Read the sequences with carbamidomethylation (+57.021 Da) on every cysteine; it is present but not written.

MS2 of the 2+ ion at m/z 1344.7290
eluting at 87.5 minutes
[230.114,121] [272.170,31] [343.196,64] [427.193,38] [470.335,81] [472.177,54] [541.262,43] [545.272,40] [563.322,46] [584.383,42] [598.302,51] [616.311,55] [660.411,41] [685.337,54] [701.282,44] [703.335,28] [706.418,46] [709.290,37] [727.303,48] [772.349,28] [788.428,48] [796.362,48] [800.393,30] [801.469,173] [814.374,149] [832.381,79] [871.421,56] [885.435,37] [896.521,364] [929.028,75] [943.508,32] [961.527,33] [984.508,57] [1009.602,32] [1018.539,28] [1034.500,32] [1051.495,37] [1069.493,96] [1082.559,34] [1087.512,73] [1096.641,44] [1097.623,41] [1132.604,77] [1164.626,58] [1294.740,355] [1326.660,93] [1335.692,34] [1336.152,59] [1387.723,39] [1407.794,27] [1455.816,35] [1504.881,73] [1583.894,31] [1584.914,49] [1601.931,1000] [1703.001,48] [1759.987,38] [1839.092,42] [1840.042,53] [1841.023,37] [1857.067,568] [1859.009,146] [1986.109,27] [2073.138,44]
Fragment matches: y4 at 470.335, y5 at 584.383, y8 at 896.521, y9 at 1009.602, y10 at 1096.641, y12 at 1294.740, y14 at 1504.881, y15 at 1601.931, y15++ at 801.469, y16 at 1703.001, y17 at 1759.987, y18 at 1857.067, y18++ at 929.028, y19 at 1986.109, y20 at 2073.138, b2 at 230.114, b3 at 343.196, b4 at 545.272, b5 at 616.311, b6 at 703.335, b7 at 832.381, b10 at 1087.512, y15-H2O at 1583.894, y15-NH3 at 1584.914, y18-NH3 at 1840.042, y22-H2O++ at 1164.626, b5-H2O at 598.302, b6-H2O at 685.337, b7-H2O at 814.374, b10-H2O at 1069.493, precursor-H2O++ at 1335.692, int PSQN at 427.193, int PGTPPL at 563.322
Sequence: TQLW[+15.9949]ASEPGTPPLPTSLPSQNPILK
Confidence in the match: probable, 90%
Monoisotopic mass: 2687.4170 Da | Precursor mass error: +9.8 ppm | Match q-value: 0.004 | Species: Homo sapiens | Stretches of unproven order: T1-Q2, P12-L13, P14-T15, P18-Q20, P22-K25

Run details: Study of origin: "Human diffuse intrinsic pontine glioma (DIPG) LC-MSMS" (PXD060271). The biological source of the sample is Homo sapiens. The study examines how H3.3K27M oncohistones drive CREB5/ID1 expression to sustain stem-like states in diffuse intrinsic pontine glioma (DIPG) cells, and how CREB5 works with the chromatin remodeler BRG1. This dataset is an anti-Flag immunoprecipitation mass spectrometry experiment in DIPG cells, comparing a Flag-tagged bait with an empty vector control. Experimental condition: material: cells; extract: anti-Flag immunoprecipitation. The proteins had been digested by trypsin. Peptides were fragmented with HCD and the spectra were recorded on Q Exactive HF.